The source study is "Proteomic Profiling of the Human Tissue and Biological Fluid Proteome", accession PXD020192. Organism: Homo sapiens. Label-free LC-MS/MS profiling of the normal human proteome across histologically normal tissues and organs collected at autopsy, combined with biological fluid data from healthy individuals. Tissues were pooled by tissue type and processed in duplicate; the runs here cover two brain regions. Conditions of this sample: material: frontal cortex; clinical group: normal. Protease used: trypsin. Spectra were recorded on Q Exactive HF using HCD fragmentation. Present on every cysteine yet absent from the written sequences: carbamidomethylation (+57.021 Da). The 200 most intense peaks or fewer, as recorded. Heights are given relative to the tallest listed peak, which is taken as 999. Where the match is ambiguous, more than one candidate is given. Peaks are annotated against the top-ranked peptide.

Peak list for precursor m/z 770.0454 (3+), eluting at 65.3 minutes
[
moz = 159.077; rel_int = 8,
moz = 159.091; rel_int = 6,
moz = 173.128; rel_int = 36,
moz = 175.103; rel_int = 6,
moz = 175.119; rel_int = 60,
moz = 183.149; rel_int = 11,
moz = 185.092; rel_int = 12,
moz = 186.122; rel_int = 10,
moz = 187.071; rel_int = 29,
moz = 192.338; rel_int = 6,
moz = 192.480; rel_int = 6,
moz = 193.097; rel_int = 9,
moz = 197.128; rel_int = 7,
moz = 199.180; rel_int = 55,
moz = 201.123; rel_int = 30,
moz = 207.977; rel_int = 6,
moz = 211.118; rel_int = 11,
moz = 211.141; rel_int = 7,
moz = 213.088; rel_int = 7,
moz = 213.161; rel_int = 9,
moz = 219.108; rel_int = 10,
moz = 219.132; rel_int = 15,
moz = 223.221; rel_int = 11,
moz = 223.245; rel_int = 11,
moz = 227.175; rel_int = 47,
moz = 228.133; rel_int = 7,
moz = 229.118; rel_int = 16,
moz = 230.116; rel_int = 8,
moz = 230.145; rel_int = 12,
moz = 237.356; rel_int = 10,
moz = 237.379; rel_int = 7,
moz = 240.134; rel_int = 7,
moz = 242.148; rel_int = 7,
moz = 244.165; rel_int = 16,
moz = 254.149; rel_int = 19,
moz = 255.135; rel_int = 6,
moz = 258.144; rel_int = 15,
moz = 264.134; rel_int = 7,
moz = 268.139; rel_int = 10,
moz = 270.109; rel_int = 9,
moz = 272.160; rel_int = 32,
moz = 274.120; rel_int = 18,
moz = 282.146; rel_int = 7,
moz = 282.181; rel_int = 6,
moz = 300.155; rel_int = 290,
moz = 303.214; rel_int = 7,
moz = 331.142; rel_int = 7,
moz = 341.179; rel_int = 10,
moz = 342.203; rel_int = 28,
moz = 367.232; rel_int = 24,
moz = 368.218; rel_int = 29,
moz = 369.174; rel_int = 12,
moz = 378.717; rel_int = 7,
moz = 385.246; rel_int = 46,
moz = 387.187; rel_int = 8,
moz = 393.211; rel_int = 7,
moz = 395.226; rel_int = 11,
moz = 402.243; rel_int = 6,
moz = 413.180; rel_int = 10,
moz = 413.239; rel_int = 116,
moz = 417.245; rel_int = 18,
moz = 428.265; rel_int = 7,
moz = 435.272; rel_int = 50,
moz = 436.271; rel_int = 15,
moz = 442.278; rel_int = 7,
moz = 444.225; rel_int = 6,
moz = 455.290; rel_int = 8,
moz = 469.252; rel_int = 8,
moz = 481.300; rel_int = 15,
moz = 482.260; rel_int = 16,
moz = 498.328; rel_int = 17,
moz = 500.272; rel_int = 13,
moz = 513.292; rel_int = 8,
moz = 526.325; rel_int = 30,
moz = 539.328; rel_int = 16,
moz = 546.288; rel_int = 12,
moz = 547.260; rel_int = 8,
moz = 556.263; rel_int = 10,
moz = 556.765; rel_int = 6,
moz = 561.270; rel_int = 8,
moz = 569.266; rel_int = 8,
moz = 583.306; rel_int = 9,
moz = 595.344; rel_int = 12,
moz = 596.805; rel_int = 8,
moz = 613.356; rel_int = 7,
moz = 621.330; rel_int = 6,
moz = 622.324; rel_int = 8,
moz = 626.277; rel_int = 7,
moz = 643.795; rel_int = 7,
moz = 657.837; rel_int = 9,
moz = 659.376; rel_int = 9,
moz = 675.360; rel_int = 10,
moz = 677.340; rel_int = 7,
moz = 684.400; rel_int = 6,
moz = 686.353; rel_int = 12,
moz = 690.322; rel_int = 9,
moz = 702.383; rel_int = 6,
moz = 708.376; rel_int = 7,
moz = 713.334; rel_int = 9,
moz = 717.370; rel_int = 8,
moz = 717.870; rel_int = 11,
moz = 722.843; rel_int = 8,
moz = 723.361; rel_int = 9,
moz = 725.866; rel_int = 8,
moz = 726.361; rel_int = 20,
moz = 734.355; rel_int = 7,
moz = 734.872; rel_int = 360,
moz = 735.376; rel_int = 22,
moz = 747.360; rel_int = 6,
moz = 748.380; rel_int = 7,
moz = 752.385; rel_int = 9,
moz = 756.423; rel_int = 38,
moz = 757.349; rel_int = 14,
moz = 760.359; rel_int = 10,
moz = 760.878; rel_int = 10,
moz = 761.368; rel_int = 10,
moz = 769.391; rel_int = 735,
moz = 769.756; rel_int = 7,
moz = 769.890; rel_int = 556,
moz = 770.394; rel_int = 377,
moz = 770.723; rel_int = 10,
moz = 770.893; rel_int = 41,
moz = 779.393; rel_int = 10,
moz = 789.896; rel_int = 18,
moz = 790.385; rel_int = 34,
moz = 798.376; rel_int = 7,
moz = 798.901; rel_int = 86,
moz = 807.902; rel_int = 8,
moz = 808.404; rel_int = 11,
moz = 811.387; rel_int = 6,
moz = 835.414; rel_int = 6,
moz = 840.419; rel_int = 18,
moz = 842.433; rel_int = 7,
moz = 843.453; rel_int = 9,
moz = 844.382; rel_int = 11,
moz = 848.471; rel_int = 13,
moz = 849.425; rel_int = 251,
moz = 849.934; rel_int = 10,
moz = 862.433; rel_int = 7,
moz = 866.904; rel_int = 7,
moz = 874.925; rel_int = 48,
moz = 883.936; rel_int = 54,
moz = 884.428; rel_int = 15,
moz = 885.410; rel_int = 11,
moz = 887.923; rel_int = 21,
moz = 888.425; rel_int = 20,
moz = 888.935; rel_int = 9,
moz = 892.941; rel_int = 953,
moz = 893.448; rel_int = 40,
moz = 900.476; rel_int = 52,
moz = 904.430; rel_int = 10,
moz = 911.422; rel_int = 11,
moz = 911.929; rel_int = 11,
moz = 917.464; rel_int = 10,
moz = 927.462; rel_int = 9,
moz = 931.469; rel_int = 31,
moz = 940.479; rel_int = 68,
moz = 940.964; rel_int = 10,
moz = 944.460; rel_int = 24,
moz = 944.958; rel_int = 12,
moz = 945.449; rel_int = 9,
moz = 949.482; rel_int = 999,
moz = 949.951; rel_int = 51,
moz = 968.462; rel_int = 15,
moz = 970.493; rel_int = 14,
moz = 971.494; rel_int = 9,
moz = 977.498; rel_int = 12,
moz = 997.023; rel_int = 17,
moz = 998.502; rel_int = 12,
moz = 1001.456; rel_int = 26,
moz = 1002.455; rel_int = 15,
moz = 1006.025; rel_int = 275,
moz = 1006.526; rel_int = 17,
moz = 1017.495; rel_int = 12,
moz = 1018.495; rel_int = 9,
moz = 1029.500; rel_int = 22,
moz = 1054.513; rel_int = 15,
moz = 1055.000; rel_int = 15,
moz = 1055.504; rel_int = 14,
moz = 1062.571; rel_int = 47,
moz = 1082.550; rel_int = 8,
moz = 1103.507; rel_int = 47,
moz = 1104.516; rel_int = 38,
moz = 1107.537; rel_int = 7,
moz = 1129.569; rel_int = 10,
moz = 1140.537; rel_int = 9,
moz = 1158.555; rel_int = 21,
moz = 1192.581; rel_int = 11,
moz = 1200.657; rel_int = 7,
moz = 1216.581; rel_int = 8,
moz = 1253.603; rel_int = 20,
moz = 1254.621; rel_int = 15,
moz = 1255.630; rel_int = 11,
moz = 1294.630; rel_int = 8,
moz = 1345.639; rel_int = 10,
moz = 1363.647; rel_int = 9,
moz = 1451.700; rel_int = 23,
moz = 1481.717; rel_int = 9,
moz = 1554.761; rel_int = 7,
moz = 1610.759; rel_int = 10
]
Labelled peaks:
175.12	y1
402.24	y3
944.46	y8
1001.46	y9
1129.57	y10
1345.64	y12
722.84	y13^2+
779.39	y14^2+
807.90	y15^2+
887.92	y16^2+
1054.51	y19^2+
201.12	b2
258.14	b3
798.90	y15-H2O^2+
1017.50	y18-NH3^2+
240.13	b3-H2O
173.13	a2
808.40	y15^2+ M+1
888.43	y16^2+ M+1
1002.46	y9 M+1
Likeliest peptide: SLGYLCGLVSEKGPNSEDLNR
Estimated probability: 90%
Alternative assignments: none in contention
Mods: only the fixed ones; Formula: C97H158N28O35S; Theoretical neutral mass: 2307.1165 Da; Matched intensity: 6%; Protein: Trafficking protein particle complex subunit 10 (TRAPPC10, P48553); Location: 398-418; Taxon: Homo sapiens
Further peaks fit a co-eluting peptide: ADLLLSTQPGREEGSPLELER (3+), giving b2 187.07, b3 300.16, b4 413.24, y3 417.25, b5 526.33, y4 546.29, b6 613.36, y5 659.38, y6 756.42, y7 843.45, y8 900.48